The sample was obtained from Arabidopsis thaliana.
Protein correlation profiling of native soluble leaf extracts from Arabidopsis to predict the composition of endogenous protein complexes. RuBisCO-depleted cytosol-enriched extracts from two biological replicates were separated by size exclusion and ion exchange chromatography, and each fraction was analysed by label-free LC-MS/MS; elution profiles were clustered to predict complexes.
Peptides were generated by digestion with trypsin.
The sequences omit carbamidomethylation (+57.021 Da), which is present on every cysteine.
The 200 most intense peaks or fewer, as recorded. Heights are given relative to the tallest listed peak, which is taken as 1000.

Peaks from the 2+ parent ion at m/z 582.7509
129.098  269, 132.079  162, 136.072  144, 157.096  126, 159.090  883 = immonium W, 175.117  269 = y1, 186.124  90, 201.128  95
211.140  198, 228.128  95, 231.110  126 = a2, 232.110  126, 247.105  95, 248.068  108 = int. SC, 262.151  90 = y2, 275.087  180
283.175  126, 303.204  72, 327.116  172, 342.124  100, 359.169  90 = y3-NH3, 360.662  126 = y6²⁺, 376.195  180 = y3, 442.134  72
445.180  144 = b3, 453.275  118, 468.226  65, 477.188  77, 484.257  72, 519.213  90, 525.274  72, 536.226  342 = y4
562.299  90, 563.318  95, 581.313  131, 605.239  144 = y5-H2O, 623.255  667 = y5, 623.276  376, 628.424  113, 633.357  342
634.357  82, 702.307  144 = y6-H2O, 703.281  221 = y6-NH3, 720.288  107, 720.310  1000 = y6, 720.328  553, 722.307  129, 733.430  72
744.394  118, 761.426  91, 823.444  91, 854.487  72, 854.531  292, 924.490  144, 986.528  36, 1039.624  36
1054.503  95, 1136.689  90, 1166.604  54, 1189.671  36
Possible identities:
- [Gln->pyro-Glu]-QFWPSCNSR (confidence 0.99)
Modifications: cyclisation to pyroglutamate on the N-terminus
Formula: C51H69N15O15S
Calculated mass: 1163.4818 Da
Error: +4.6 ppm
Explained intensity: 44%
Backbone bonds with an ion: 6 of 8
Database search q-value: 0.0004
Neutral mass: 1163.487 Da
Order taken from the database: Q1-W3